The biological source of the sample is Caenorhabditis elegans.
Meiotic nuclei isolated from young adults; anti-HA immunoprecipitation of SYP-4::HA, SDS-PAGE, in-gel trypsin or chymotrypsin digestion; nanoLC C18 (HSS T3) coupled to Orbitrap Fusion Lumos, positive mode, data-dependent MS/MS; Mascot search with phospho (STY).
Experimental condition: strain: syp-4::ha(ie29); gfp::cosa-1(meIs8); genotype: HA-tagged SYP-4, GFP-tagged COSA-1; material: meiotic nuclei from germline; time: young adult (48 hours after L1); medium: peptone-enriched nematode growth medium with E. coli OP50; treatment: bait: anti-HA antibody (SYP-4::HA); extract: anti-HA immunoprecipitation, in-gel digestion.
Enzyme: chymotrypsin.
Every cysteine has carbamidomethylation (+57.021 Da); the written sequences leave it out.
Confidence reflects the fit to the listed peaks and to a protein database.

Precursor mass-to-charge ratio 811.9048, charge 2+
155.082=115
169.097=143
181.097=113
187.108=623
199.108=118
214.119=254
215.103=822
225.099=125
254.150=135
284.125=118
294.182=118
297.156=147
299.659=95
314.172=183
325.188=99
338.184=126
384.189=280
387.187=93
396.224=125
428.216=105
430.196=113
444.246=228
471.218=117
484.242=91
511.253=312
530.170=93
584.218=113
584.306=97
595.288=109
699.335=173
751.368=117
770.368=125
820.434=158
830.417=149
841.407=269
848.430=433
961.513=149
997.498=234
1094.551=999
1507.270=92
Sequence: DVVNTPGVAADLSHID - 99%
Mods: none
Formula: C69H111N19O26
Error: +0.2 ppm
Intensity explained: 70%
Bonds covered: 11 of 15
From protein: Malate dehydrogenase, mitochondrial (mdh-2, O02640)
Observed mass: 1621.795 Da
Order not shown by the fragments: D1-V2, G7-V8, H14-D16
Matched peaks:
155.082=115 (internal-PG)
169.097=143 (unknown)
181.097=113 (internal-TP-H2O)
187.108=623 (a2)
199.108=118 (internal-TP)
214.119=254 (internal-VN)
215.103=822 (b2)
225.099=125 (internal-SH)
254.150=135 (internal-PGV)
284.125=118 (unknown)
294.182=118 (unknown)
297.156=147 (unknown)
299.659=95 (unknown)
314.172=183 (b3)
325.188=99 (internal-PGVA)
338.184=126 (internal-LSH)
384.189=280 (y3)
387.187=93 (internal-ADLS)
396.224=125 (internal-PGVAA)
428.216=105 (b4)
430.196=113 (unknown)
444.246=228 (unknown)
471.218=117 (y4)
484.242=91 (unknown)
511.253=312 (b5-H2O)
530.170=93 (unknown)
584.218=113 (unknown)
584.306=97 (y5)
595.288=109 (unknown)
699.335=173 (y6)
751.368=117 (unknown)
770.368=125 (y7)
820.434=158 (unknown)
830.417=149 (unknown)
841.407=269 (y8)
848.430=433 (unknown)
961.513=149 (unknown)
997.498=234 (y10)
1094.551=999 (y11)
1507.270=92 (unknown)